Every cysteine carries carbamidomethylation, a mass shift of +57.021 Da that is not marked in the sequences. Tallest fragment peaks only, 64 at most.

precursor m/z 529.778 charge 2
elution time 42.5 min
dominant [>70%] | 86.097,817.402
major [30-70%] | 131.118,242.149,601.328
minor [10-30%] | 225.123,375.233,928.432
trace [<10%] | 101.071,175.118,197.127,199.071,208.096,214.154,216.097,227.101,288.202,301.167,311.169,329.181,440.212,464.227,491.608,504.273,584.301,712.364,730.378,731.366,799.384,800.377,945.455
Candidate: LQSEPESIR - secure, 99%
Mods: none
Formula: C44H75N13O17
Theoretical neutral mass: 1057.5404 Da
Order not fixed by the main ion series: none
Peaks accounted for: 86.097 -> immonium L/I | 101.071 -> immonium Q | 175.118 -> y(1) | 214.154 -> a(2) | 216.097 -> internal-QS | 225.123 -> b(2)-17 | 227.101 -> internal-EP | 242.149 -> b(2) | 288.202 -> y(2) | 301.167 -> y(5)^2+ | 311.169 -> b(3)-18 | 329.181 -> b(3) | 375.233 -> y(3) | 440.212 -> b(4)-18 | 464.227 -> y(8)-18^2+ | 504.273 -> y(4) | 584.301 -> y(5)-17 | 601.328 -> y(5) | 712.364 -> y(6)-18 | 799.384 -> y(7)-18 | 800.377 -> y(7)-17 | 817.402 -> y(7) | 928.432 -> y(8)-17 | 945.455 -> y(8)

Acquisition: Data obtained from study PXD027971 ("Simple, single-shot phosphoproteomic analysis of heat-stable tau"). The study covers Macaca mulatta and Rattus norvegicus. Sample conditions: material: dorsolateral prefrontal cortex; time: 15.5 years of age; age group: young; extract: heat-stable fraction, total lysate (unenriched). Digestion enzyme: trypsin. The measurements were made on Q Exactive.